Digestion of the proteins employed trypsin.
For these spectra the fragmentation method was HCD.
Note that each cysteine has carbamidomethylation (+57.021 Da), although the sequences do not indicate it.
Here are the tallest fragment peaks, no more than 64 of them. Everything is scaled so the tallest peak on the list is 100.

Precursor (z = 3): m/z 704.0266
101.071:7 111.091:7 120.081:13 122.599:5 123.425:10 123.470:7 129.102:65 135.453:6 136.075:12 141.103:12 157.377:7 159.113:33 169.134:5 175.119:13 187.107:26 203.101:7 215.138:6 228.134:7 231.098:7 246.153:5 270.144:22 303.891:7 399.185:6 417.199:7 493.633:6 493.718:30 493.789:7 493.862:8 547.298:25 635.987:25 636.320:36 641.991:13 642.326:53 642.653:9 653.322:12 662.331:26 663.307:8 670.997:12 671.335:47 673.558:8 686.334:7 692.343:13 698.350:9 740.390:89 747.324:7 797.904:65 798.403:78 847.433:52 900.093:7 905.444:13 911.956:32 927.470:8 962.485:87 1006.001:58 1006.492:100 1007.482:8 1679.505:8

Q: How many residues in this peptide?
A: It has 19 residues.

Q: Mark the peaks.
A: 120.081 Imm-F, 159.113 a2, 175.119 y1, 187.107 b2, 203.101 TE-CO internal, 231.098 TE internal, 246.153 y2, 270.144 b3-H2O, 399.185 b4-H2O, 417.199 b4, 547.298 y5, 641.991 y17(3+), 662.331 y6, 670.997 y18(3+), 698.350 parent-NH3(3+), 740.390 y13(2+), 797.904 y14(2+), 798.403 y14(2+) isotope, 847.433 y15(2+), 905.444 y8, 911.956 y16(2+), 962.485 y17(2+), 1006.001 y18(2+)

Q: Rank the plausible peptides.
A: VSTEVDARLSFDKDAMVAR
Assignment confidence: near certain, 99%